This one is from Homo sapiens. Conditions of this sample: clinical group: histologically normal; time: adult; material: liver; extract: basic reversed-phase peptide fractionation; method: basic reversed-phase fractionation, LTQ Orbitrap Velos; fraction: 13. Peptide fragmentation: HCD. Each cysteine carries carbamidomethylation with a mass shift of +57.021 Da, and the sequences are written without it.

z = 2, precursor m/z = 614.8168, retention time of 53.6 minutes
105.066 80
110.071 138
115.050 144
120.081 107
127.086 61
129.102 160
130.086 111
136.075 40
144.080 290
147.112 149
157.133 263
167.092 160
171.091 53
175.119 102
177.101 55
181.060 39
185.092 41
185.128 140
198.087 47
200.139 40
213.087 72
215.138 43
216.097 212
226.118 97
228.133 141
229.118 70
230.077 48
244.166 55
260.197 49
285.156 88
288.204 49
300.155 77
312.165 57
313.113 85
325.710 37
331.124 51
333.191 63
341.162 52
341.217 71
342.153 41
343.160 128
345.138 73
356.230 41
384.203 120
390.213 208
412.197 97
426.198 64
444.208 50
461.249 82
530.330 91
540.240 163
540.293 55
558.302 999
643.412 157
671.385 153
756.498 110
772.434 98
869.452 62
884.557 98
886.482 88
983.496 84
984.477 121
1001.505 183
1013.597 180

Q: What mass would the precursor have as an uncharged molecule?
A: Neutral mass: 1227.619 Da; formula: (m/z − 1.00728) × 2.

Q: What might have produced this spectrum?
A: {"[+43.0058]-ALDNTLPAGWK": "99%"}

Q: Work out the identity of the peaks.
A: 558.302 y_5; 216.097 internal NT; 390.213 y_3; 1001.505 y_9; 540.240 b_5-H2O; 129.102 y_1-H2O; 671.385 y_6; 147.112 y_1; 115.050 b_1; 228.133 b_2; 343.160 b_3; 984.477 y_9-NH3; 130.086 y_1-NH3; 772.434 y_7; 412.197 internal PAGW; 226.118 internal PAG; 886.482 y_8; 313.113 internal DNT-H2O; 983.496 y_9-H2O; 461.249 y_4; 229.118 internal LD; 333.191 y_2; 869.452 y_8-NH3; 331.124 internal DNT; 444.208 internal LDNT; 230.077 internal DN; 198.087 internal NT-H2O; 215.138 internal TL; 200.139 a_2

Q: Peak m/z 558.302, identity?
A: The peak at m/z 558.302 belongs to y_5, i.e. the last 5 residues (PAGWK), charge 1+.

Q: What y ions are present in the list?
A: y1, y2, y3, y4, y5, y6, y7, y8 and y9.

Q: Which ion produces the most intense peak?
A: m/z 558.302 is assigned as y_5, that is, the last 5 residues (PAGWK), charge 1+.